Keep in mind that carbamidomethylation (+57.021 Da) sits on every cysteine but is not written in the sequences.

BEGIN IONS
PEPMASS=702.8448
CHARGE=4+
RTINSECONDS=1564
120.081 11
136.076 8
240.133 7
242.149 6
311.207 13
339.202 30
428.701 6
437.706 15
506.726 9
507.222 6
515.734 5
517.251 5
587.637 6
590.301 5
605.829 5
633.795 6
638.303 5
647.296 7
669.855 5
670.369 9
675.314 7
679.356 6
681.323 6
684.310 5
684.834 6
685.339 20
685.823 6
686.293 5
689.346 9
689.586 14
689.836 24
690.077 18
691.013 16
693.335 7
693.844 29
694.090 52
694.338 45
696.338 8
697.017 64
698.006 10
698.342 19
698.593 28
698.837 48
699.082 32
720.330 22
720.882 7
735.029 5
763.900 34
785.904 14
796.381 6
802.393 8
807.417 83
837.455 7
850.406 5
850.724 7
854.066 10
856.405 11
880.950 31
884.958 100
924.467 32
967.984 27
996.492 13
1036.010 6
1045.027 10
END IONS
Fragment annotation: 120.08 Imm-F, 136.08 Imm-Y, 242.15 b2, 587.64 y15+++, 605.83 y10++, 669.86 y11++, 697.02 y19+++, 698.34 precursor-H2O++++, 698.59 precursor-NH3++++, 698.84 precursor-NH3++++ M+1, 699.08 precursor-NH3++++ M+2, 720.33 b6, 735.03 y20+++, 763.90 y13++, 807.42 y14++, 856.41 y23+++, 880.95 y15++, 924.47 y16++, 967.98 y17++, 996.49 y18++, 1036.01 y19-H2O++, 1045.03 y19++
Proposed sequence: QLYSNNPGSSFSSTQSQDHIQQVKK 0.90
Calculated monoisotopic mass: 2807.3474 Da
Share of listed intensity explained: 46%
Backbone bonds with an ion: 11 of 24
Neutral mass: 2807.350 Da
Residues whose order the peaks leave open: Q1-L2, Y3-N5, S13-T14, S16-K25

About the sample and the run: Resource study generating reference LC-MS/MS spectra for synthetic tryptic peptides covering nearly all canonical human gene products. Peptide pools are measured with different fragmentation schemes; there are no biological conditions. Conditions of this sample: run type: standard. The method of fragmentation was HCD. The sample consists of synthetic peptides.